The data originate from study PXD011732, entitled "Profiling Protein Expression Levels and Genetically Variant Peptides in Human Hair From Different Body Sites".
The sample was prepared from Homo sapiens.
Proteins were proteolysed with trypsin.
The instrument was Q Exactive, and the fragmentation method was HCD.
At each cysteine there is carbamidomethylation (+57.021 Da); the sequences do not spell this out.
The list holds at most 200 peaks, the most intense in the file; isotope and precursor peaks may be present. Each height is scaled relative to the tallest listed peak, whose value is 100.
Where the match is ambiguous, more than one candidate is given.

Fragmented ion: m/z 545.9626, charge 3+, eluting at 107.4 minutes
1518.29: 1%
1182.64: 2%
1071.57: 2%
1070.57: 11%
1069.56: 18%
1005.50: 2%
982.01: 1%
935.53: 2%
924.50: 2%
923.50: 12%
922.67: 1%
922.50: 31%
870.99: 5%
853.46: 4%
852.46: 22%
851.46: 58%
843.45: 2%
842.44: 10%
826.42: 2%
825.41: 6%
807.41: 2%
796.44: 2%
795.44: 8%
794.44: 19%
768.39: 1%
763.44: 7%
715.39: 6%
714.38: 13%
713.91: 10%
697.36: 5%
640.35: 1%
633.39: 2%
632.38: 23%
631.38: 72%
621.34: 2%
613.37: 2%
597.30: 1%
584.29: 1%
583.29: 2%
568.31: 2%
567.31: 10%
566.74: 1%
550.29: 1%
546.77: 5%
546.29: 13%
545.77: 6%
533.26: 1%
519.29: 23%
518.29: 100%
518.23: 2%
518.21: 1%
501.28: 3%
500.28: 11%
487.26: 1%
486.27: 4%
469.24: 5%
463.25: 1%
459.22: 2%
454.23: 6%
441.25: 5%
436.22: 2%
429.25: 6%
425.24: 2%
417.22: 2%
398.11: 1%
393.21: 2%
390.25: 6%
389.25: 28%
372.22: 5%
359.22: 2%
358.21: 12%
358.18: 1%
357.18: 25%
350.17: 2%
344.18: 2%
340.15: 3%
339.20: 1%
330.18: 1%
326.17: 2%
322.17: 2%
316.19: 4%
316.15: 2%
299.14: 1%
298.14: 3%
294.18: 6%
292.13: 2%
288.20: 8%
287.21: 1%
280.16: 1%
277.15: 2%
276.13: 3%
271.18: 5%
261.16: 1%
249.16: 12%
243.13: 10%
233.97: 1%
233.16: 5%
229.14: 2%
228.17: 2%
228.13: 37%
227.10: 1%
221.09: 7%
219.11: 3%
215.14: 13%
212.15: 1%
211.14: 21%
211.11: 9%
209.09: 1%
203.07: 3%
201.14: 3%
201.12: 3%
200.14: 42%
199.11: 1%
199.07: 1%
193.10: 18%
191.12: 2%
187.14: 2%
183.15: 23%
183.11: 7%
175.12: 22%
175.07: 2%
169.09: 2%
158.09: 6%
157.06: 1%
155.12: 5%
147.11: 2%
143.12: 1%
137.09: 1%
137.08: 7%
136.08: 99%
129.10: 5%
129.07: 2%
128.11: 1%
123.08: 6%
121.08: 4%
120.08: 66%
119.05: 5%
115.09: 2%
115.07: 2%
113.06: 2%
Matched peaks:
* 175.12 = y_1
* 288.20 = y_2
* 389.25 = y_3
* 518.29 = y_4
* 631.38 = y_5
* 316.19 = y_5²⁺
* 794.44 = y_6
* 851.46 = y_7
* 922.50 = y_8
* 1069.56 = y_9
* 1182.64 = y_10
* 640.35 = y_11²⁺
* 228.13 = b_2
* 357.18 = b_3
* 454.23 = b_4
* 567.31 = b_5
* 714.38 = b_6
* 842.44 = b_8
* 1005.50 = b_9
* 158.09 = y_1-NH3
* 271.18 = y_2-NH3
* 372.22 = y_3-NH3
* 500.28 = y_4-H2O
* 613.37 = y_5-H2O
* 211.11 = b_2-NH3
* 340.15 = b_3-NH3
* 436.22 = b_4-H2O
* 550.29 = b_5-NH3
* 697.36 = b_6-NH3
* 768.39 = b_7-NH3
* 825.41 = b_8-NH3
* 200.14 = a_2
* 129.07 = int AG
* 183.15 = int PL-CO
* 187.14 = int TL-CO
* 191.12 = int FA-CO
* 193.10 = int GY-CO
* 199.11 = int EP-CO
* 209.09 = int EP-H2O
* 211.14 = int PL
* 215.14 = int TL
* 219.11 = int FA
* 221.09 = int GY
* 227.10 = int EP
* 243.13 = int LE
* 249.16 = int YI-CO
* 276.13 = int FAG
* 277.15 = int YI
* 292.13 = int AGY
* 326.17 = int IET-H2O
* 344.18 = int IET
* 358.21 = int PLF
* 429.25 = int PLFA
* 486.27 = int PLFAG
* 120.08 = imm. F
* 136.08 = imm. Y
* 121.08 = imm. F M+1
* 137.08 = imm. Y M+1
* 201.14 = a_2 M+1
* 212.15 = int PL M+1
* 229.14 = b_2 M+1
* 359.22 = int PLF M+1
* 390.25 = y_3 M+1
* 501.28 = y_4-H2O M+1
* 519.29 = y_4 M+1
* 568.31 = b_5 M+1
* 632.38 = y_5 M+1
* 633.39 = y_5 M+2
* 715.39 = b_6 M+1
* 795.44 = y_6 M+1
* 796.44 = y_6 M+2
* 826.42 = b_8-NH3 M+1
* 843.45 = b_8 M+1
* 852.46 = y_7 M+1
* 853.46 = y_7 M+2
* 923.50 = y_8 M+1
* 924.50 = y_8 M+2
* 1070.57 = y_9 M+1
Proposed sequence: NLEPLFAGYIETLR (99%)
Formula: C76H118N18O22
Monoisotopic mass: 1634.8668 Da
Precursor error: -0.5 ppm
Protein match: Keratin, type II cuticular Hb3 (KRT83, P78385)
Taxon: Homo sapiens
Observed mass: 1634.866 Da